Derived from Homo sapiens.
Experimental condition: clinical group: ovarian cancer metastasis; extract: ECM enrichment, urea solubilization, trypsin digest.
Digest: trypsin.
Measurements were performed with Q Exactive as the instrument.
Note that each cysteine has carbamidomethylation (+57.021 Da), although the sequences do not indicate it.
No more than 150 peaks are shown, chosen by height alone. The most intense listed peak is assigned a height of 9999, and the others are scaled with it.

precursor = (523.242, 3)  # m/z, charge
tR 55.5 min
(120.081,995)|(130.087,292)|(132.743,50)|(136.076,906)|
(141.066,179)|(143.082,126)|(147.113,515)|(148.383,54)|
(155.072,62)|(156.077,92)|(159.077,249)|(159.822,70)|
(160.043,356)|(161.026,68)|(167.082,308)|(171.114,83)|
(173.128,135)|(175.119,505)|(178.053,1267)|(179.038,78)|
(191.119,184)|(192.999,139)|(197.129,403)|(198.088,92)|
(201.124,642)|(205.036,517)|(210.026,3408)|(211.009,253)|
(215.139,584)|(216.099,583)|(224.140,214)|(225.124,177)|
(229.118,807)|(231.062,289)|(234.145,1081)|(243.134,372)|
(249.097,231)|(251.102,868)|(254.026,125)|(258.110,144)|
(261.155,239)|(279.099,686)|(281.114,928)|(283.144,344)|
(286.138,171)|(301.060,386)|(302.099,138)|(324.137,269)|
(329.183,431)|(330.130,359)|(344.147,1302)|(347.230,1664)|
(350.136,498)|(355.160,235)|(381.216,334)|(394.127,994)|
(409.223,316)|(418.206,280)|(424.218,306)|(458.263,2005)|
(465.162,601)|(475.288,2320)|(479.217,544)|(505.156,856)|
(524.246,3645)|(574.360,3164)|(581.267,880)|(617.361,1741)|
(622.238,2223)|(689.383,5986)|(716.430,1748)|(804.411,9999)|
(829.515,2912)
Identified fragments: 147.113 (y1), 234.145 (y2), 347.230 (y3), 475.288 (y4), 574.360 (y5), 689.383 (y6), 804.411 (y7), 229.118 (b2), 344.147 (b3), 622.238 (b5), 130.087 (y1-17), 458.263 (y4-17), 201.124 (a2), 143.082 (int. AA), 231.062 (int. DD), 251.102 (int. DY-28), 258.110 (int. DAA), 279.099 (int. DY), 302.099 (int. ADD), 329.183 (int. QLS), 330.130 (int. DDV), 350.136 (int. YDA), 394.127 (int. DYD), 465.162 (int. DYDA), 136.076 (imm. Y)
Peptide call: VEDYDAADDVQLSK (confidence 0.99)
Matched intensity: 58% | Backbone bonds with an ion: 10 of 13 | Source protein: Basal cell adhesion molecule (BCAM, P50895) | Residues: 339-352 | Species: Homo sapiens | Residues whose order the peaks leave open: V1-E2, Y4-D5